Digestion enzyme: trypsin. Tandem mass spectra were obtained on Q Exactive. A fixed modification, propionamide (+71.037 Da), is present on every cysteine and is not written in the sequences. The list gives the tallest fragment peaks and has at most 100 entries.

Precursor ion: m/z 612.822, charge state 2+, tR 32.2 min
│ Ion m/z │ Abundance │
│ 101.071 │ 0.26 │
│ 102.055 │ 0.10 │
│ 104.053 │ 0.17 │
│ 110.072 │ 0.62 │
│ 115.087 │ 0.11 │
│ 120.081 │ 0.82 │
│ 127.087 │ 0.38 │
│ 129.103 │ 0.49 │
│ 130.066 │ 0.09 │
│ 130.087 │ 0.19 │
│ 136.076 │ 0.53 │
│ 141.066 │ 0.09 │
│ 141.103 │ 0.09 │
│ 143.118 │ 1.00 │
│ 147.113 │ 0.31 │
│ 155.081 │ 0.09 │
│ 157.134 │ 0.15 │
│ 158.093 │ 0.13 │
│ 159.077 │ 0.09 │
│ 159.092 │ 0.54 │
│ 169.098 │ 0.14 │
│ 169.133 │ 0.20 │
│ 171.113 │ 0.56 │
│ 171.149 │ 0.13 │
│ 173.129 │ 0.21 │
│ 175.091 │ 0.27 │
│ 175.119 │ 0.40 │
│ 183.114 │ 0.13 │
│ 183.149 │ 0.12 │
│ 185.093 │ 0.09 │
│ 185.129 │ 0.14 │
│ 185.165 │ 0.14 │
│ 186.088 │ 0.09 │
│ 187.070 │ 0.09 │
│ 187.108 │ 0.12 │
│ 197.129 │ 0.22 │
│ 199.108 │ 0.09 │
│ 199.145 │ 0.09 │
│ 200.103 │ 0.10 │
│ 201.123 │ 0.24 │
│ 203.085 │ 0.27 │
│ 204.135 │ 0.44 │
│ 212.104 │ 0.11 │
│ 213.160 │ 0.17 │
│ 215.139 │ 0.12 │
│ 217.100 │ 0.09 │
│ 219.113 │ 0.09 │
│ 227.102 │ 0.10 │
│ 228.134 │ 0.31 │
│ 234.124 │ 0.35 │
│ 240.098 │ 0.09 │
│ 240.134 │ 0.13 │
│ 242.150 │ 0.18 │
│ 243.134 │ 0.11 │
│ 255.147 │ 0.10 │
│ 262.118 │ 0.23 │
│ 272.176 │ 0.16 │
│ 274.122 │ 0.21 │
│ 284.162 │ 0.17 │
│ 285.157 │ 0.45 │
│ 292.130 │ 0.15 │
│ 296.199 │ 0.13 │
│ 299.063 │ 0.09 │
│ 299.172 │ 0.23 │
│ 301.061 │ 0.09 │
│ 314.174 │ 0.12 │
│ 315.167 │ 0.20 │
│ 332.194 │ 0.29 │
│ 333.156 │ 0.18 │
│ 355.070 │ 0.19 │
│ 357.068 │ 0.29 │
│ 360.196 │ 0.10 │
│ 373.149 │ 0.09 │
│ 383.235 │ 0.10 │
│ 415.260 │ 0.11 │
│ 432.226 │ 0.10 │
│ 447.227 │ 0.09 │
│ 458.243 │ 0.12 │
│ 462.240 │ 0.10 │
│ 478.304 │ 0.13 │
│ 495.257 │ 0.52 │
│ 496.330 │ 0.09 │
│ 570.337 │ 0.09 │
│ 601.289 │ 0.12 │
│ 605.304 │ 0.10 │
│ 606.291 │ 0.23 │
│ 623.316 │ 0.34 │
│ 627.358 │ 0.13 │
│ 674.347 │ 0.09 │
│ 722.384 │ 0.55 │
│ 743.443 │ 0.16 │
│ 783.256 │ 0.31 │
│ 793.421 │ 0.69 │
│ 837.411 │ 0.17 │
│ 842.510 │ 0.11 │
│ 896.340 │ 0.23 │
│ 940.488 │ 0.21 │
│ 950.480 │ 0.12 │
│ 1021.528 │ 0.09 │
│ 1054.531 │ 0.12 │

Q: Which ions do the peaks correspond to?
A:
m/z 147.113: y1 +K
m/z 204.135: y2 +G
m/z 332.194: y3 +Q
m/z 495.257: y4 +Y
m/z 623.316: y5 +Q
m/z 722.384: y6 +V
m/z 793.421: y7 +A
m/z 940.488: y8 +F
m/z 1054.531: y9 +N
m/z 171.113: b2 +GL
m/z 285.157: b3 +N
m/z 432.226: b4 +F
m/z 129.103: y1-H2O
m/z 130.087: y1-NH3
m/z 187.108: y2-NH3
m/z 315.167: y3-NH3
m/z 606.291: y5-NH3
m/z 462.240: y8-NH3++
m/z 143.118: a2
m/z 299.172: internal AVQ
m/z 333.156: internal NFA
m/z 101.071: immonium Q
m/z 120.081: immonium F
m/z 136.076: immonium Y

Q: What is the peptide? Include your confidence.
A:
1. GLNFAVQYQGK | 99%